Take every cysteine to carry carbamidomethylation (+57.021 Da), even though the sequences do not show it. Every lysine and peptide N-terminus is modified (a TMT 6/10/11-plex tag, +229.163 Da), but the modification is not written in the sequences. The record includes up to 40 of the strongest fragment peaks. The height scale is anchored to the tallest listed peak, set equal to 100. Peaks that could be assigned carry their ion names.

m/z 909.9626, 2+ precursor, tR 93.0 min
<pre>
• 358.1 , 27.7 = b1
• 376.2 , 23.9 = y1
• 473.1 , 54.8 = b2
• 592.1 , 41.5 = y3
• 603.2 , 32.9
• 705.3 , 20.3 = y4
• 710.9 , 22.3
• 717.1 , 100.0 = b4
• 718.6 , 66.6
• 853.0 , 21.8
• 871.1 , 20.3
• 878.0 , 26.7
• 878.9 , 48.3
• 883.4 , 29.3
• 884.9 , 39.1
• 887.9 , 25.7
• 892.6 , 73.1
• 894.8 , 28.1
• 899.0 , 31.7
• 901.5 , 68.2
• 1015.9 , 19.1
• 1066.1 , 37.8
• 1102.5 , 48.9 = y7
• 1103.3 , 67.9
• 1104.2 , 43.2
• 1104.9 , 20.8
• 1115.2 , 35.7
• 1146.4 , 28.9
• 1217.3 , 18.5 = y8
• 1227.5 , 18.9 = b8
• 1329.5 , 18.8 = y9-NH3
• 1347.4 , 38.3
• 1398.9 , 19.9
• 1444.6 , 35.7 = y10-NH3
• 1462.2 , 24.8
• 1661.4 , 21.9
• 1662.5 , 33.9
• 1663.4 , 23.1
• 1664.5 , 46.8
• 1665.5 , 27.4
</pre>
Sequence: QDEDSYFLSEK, 99%
Elemental formula: C75[13C]8H125N15[15N]2O28; Calculated monoisotopic mass: 1817.9089 Da; Cleavages seen: 7 of 10; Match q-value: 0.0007; Organism: Mus musculus; Observed mass: 1817.911 Da

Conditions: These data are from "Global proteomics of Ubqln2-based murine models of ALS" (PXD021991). The study's record names Homo sapiens and Mus musculus. Conditions of this sample: material: hippocampus; tmt channels: Ubqln2 knockout and wild type littermates mixed; method: TMT10-plex SPS-MS3, Orbitrap Fusion; fraction: 8. The protease here was trypsin. Fragmentation: CID. Expect fragment mass errors of up to 0.5 m/z.